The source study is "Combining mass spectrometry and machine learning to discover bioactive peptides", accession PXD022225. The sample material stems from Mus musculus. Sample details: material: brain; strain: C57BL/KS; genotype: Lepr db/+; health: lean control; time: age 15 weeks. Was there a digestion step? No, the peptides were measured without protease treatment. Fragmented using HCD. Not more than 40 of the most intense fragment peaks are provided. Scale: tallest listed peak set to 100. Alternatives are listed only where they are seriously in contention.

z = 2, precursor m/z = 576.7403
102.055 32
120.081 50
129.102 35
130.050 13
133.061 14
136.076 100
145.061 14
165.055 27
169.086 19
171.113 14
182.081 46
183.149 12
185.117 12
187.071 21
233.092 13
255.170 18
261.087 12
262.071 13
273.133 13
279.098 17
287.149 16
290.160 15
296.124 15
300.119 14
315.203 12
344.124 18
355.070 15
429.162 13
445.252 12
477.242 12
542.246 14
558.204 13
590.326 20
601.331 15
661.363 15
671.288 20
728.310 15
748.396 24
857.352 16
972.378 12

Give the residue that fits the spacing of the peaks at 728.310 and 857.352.
Subtraction gives 129.042, which matches the residue mass of glutamate (E) (129.043).

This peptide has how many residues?
Length: 10 residues.

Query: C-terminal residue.
Tyrosine [Y].

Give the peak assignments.
182.081 = y_1, 296.124 = y_2, 542.246 = b_5, 671.288 = b_6, 728.310 = b_7, 857.352 = b_8, 279.098 = y_2-17, 183.149 = a_2, 300.119 = int PSD, 429.162 = int PSDE, 558.204 = int PSDEE, 102.055 = immonium E, 136.076 = immonium Y

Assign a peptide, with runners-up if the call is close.
LPSDEEGENY
Posterior probability: 99%

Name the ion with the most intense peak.
m/z 136.076 is identified as immonium Y, representing the immonium ion of tyrosine.

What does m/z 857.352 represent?
You are looking at b_8 at m/z 857.352, which corresponds to the first 8 residues (LPSDEEGE), charge 1+.

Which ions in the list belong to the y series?
y1 and y2.